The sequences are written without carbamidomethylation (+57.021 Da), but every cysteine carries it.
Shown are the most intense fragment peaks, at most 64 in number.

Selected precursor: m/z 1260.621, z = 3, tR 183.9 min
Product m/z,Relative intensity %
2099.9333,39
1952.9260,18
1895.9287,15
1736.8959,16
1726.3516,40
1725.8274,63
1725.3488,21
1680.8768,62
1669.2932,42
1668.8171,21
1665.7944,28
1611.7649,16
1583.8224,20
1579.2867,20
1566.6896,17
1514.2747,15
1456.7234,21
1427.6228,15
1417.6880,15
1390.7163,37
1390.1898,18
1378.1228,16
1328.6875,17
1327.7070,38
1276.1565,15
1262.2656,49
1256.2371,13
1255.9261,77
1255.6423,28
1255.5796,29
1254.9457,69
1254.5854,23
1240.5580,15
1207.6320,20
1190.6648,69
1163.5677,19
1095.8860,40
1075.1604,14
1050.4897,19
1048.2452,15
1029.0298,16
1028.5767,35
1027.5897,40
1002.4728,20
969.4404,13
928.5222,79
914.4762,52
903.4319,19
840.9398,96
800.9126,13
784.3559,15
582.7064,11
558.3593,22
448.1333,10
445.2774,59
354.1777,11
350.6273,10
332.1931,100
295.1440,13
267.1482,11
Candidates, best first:
  FFSDKETFHDIAQVASEFPGAQHYVGGNAALIGQK	probable
Modified residues: none; Cleavages seen: 13 of 34; Order not fixed by the main ion series: S3-F8, H9-V14, A15-E17, G20-Q22, G26-A30, G33-K35
Fragment ions: 267.1482 a_2; 295.1440 b_2; 332.1931 y_3; 354.1777 a_3; 445.2774 y_4; 558.3593 y_5; 840.9398 y_17^2+; 903.4319 b_16-H2O^2+; 914.4762 y_18^2+; 928.5222 y_10; 1002.4728 b_8; 1027.5897 y_11; 1050.4897 b_18^2+; 1190.6648 y_12; 1254.9457 p-NH3^3+; 1327.7070 y_13; 1417.6880 b_25-H2O^2+; 1583.8224 y_16; 1611.7649 b_30^2+; 1665.7944 b_14; 1680.8768 y_17; 1952.9260 b_17; 2099.9333 b_18

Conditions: Sample species: Homo sapiens. The sample: strain: LoVo. The digest was prepared with trypsin. Fragment ions were generated by HCD.